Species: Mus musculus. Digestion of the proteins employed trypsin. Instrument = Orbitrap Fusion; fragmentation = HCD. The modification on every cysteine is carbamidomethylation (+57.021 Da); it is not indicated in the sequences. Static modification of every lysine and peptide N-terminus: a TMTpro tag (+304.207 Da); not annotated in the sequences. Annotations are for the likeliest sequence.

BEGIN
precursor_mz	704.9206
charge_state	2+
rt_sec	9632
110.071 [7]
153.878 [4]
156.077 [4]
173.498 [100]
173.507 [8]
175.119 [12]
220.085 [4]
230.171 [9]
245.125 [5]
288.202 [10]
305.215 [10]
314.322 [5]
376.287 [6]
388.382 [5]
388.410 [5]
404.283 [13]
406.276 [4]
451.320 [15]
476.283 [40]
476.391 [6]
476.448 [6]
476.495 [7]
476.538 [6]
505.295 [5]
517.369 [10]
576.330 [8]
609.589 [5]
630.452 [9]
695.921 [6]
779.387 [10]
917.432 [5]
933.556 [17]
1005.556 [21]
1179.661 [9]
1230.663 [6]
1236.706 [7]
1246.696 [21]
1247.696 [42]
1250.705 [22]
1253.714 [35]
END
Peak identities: 175.119: y1+, 245.125: y2-NH3+, 305.215: intact tag, 376.287: a1+, 404.283: b1+, 476.283: y4+, 517.369: b2+, 630.452: b3+, 695.921: parent-H2O++, 779.387: y7+, 933.556: b6+, 1005.556: y9+
ID: VLISTDLTSR (confident, 99%)
PTMs: only the fixed ones | Monoisotopic mass: 1407.8258 Da | Error: +0.6 ppm | Matched intensity: 30% | Bond coverage: 5 of 9